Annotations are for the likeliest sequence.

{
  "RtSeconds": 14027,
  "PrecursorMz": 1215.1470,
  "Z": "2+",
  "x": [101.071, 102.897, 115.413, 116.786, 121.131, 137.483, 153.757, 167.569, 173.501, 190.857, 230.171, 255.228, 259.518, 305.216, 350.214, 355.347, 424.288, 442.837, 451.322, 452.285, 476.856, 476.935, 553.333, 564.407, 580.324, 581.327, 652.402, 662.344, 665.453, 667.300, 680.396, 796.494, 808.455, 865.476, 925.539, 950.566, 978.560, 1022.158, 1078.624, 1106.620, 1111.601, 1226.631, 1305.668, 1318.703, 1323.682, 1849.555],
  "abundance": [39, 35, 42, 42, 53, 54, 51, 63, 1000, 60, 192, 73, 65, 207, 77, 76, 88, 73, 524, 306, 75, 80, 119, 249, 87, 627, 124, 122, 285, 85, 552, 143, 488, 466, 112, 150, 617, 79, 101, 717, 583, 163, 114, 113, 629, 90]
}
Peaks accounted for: 101.071 (imm(Q)), 305.216 (whole tag), 424.288 (a1), 451.322 (y1), 452.285 (b1), 553.333 (a2), 564.407 (y2), 581.327 (b2), 652.402 (a3), 662.344 (y9^2+), 665.453 (y3), 680.396 (b3), 796.494 (y4), 808.455 (b4), 865.476 (b5), 925.539 (y5), 950.566 (a6), 978.560 (b6), 1078.624 (a7), 1106.620 (b7), 1111.601 (y7), 1226.631 (y8), 1305.668 (y9-H2O), 1318.703 (b9), 1323.682 (y9)
What it could be: {"(tmtpro)-FEVQGLQPN(deam)GEEMTLK(tmtpro)": "99%"}
Chemical formula: C95[13C]14H175N21[15N]4O34S | Error: -0.4 ppm | Intensity explained: 76% | Backbone bonds with an ion: 14 of 15 | Source protein: Ubiquitin-like modifier-activating enzyme 1 (Uba1, Q02053) | Location: 958-973 | Protein's organism: Mus musculus | Order taken from the database: G10-E11

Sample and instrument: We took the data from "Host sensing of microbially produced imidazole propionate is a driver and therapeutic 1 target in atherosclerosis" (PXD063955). Source organism: Mus musculus. The protein sample was treated with trypsin for digestion. Setup: Orbitrap Fusion, HCD.